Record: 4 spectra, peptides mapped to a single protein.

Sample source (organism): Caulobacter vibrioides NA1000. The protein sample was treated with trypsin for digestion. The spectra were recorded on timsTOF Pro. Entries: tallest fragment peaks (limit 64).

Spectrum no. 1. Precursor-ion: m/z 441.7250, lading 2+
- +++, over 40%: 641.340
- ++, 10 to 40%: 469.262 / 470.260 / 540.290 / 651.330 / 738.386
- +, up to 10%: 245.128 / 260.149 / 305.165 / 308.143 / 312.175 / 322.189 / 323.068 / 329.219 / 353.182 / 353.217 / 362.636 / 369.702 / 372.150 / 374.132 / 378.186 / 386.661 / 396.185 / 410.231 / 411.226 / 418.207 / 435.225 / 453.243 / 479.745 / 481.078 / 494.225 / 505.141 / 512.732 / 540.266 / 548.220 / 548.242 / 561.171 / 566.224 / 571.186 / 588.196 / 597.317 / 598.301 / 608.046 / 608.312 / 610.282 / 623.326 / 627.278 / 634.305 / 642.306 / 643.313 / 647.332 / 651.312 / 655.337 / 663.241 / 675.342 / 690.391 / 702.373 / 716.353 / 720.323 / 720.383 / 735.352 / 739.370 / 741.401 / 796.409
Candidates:
#1 SGPTAFFR: 0.99
Peak annotations: y5 641.340, y4 540.290, y6 738.386, y3 469.262, y6(2+) 369.702, y2 322.189, y2-17 305.165, b5-18 396.185, y5-18 623.326, y6-18 720.383

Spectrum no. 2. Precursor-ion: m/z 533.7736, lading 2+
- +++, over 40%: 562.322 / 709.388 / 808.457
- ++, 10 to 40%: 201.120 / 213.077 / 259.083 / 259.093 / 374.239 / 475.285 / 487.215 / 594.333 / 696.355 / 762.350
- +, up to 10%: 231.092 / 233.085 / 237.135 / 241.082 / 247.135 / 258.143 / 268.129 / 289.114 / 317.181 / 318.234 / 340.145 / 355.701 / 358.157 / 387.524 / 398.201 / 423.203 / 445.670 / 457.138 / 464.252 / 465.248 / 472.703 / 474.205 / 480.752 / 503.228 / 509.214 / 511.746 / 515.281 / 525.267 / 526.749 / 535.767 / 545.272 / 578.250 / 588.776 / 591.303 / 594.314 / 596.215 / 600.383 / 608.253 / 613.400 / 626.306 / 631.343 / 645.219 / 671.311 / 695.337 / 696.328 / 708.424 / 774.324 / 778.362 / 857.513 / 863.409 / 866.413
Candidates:
#1 EEVFSTGVAK: 0.99
Peak annotations: y6 562.322, y7 709.388, y8 808.457, b4-18 487.215, b2 259.093, y2-17 201.120, y5 475.285, y4 374.239, precursor-17(2+) 525.267, b2-18 241.082, b3-18 340.145, internal-TGV 258.143, b3 358.157

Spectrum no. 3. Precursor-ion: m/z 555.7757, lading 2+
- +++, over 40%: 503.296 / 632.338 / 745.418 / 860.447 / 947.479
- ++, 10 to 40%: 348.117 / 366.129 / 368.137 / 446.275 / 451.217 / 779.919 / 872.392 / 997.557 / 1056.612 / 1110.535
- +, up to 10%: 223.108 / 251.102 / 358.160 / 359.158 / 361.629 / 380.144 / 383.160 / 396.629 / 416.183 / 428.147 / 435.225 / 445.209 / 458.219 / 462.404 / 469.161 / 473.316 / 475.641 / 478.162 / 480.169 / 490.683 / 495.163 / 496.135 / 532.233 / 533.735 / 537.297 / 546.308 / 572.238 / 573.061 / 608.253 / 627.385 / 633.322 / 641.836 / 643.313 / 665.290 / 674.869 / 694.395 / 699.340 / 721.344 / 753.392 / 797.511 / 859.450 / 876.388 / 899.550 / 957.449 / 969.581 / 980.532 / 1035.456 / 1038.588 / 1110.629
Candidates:
#1 YSDIEGGTLR: 0.99
Peak annotations: y6 632.338, y8 860.447, y5 503.296, y7 745.418, y9 947.479, precursor 1110.535, b3-18 348.117, b3 366.129, y4 446.275, b2 251.102, a2 223.108, internal-DIE 358.160, b5 608.253, b6 665.290

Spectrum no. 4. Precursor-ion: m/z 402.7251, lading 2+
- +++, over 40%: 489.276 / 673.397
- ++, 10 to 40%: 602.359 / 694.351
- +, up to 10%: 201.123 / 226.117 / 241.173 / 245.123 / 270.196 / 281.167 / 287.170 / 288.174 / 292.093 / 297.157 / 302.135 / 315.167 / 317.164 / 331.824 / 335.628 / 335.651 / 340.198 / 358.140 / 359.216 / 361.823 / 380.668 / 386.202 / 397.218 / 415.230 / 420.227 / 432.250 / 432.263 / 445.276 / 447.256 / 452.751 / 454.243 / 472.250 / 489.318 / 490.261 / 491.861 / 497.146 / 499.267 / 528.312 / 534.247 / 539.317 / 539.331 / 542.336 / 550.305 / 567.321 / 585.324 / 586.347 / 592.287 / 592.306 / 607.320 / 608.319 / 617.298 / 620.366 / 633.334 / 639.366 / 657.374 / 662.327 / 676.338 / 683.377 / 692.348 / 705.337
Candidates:
#1 MAIGGSLR: 0.98
Peak annotations: y5 489.276, y7 673.397, y6 602.359, y4 432.250, internal-IGGS 315.167, a3 288.174, internal-SL 201.123, y6-17 585.324, y5-17 472.250, y4-17 415.230

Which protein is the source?
TonB-dependent receptor (CCNA_03096, A0A0H3CC95).

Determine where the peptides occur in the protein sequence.
EEVFSTGVAK (46-55), YSDIEGGTLR (347-356), SGPTAFFR (492-499), MAIGGSLR (522-529).

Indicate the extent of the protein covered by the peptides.
Coverage 4% (36/831 residues).